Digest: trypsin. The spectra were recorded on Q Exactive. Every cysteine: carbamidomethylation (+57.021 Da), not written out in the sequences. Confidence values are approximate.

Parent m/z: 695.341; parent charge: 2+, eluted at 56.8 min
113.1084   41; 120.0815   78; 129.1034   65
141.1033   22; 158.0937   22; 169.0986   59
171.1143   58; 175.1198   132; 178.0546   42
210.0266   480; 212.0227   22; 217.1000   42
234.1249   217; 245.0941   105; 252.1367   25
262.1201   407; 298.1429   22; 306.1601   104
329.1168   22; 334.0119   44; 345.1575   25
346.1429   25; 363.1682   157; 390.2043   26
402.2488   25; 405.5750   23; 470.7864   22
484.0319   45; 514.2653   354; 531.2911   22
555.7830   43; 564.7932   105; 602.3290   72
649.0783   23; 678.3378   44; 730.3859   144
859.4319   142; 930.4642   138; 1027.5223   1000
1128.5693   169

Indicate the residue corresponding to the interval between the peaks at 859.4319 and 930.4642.
Difference 71.0323, in line with alanine (A) (residue mass 71.0371).

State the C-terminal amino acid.
Arginine, i.e. R.

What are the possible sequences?
NFTPAEQAEQVR
Estimated probability: 99%
Could also be: none close

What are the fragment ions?
mz,ion
175.1198,y1
402.2488,y3
531.2911,y4
602.3290,y5
730.3859,y6
859.4319,y7
930.4642,y8
1027.5223,y9
514.2653,y9(2+)
1128.5693,y10
564.7932,y10(2+)
262.1201,b2
363.1682,b3
158.0937,y1-NH3
555.7830,y10-H2O(2+)
245.0941,b2-NH3
345.1575,b3-H2O
346.1429,b3-NH3
234.1249,a2
141.1033,PA-CO internal
169.0986,PA internal
298.1429,PAE internal
120.0815,F immonium